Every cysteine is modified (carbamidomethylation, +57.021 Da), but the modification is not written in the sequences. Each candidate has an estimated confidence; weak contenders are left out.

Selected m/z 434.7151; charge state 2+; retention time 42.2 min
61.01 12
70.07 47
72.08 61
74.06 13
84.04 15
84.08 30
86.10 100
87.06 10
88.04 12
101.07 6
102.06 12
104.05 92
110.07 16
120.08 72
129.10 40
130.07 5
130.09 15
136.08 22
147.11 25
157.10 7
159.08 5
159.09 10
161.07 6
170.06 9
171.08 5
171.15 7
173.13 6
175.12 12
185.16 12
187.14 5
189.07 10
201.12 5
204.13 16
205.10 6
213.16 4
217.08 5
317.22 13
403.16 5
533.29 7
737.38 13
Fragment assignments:
mz,ion
147.11,y(1) +K
204.13,y(2) +G
317.22,y(3) +L
533.29,y(5) +SE
737.38,y(7) +GF
189.07,b(2) +MG
129.10,y(1)-H2O
130.09,y(1)-NH3
161.07,a(2)
205.10,internal-GF
217.08,internal-SE
84.04,imm E-H2O
84.08,imm K-NH3
86.10,imm L/I
102.06,imm E
104.05,imm M
120.08,imm F
Top hit: MGFSELGK
How sure: 99%
Formula: C38H61N9O12S
Calculated mass: 867.4160 Da
Intensity explained: 62%
Neutral mass: 867.416 Da
Order taken from the database: S4-E5

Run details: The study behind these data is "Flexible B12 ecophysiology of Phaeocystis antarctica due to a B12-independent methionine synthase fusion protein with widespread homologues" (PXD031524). Taxonomy: Phaeocystis antarctica. Tryptic digests of culture proteins; trap and C18 reverse-phase nano-LC (140 min gradient) on a Q Exactive Orbitrap, data-dependent top-10 MS2, label-free. Peptides were generated by digestion with trypsin. The mass spectrometer used for acquisition was Q Exactive.